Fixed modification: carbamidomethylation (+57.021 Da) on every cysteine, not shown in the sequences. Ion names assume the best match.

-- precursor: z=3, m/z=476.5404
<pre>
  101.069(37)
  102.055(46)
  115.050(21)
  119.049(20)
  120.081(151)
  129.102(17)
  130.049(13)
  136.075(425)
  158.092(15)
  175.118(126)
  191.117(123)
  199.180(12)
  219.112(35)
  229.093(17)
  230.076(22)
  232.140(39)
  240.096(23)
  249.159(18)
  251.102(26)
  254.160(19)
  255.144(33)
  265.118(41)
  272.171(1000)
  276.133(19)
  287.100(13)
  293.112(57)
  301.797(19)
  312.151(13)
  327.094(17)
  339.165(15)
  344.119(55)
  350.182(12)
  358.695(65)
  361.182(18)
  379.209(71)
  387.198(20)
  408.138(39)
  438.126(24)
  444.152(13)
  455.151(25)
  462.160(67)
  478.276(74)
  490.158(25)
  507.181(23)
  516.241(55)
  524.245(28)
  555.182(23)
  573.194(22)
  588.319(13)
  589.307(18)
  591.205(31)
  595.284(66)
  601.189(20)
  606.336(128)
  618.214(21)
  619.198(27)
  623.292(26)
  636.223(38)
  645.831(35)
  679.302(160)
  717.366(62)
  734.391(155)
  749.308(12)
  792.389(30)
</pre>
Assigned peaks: 102.055 (imm. E) | 115.050 (b2) | 136.075 (imm. Y) | 158.092 (y1-NH3) | 175.118 (y1) | 229.093 (b3) | 230.076 (ND internal) | 254.160 (y2-H2O) | 255.144 (y2-NH3) | 265.118 (YE-CO internal) | 272.171 (y2) | 287.100 (GND internal) | 293.112 (YE internal) | 327.094 (b4-NH3) | 344.119 (b4) | 387.198 (y3) | 408.138 (DYE internal) | 490.158 (b5-NH3) | 507.181 (b5) | 516.241 (y4) | 618.214 (b6-H2O) | 619.198 (b6-NH3) | 636.223 (b6) | 679.302 (y5) | 749.308 (b7) | 792.389 (y6)
Peptide candidates: {"GGNDYEIYEDPR": "99%"}
Modified residues: none; Elemental formula: C61H86N16O24; Monoisotopic mass: 1426.6001 Da; Explained intensity: 60%; Bond coverage: 10 of 11; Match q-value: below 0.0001; Observed mass: 1426.599 Da; Order taken from the database: none
Likely co-fragmented peptide: AFQQVFGR (2+), giving 219.112 (b2) | 232.140 (y2) | 379.209 (y3) | 478.276 (y4) | 606.336 (y5) | 734.391 (y6)

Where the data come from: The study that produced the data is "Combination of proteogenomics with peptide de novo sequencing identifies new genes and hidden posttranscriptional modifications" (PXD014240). Material from Sordaria macrospora was analysed. Recorded for this sample: strain: R19027 (wild type); genotype: wild type; genome: PRJNA391581; material: mycelium; time: 7 days; medium: BMM liquid medium; method: trypsin digestion, pH 8. The protease used was trypsin.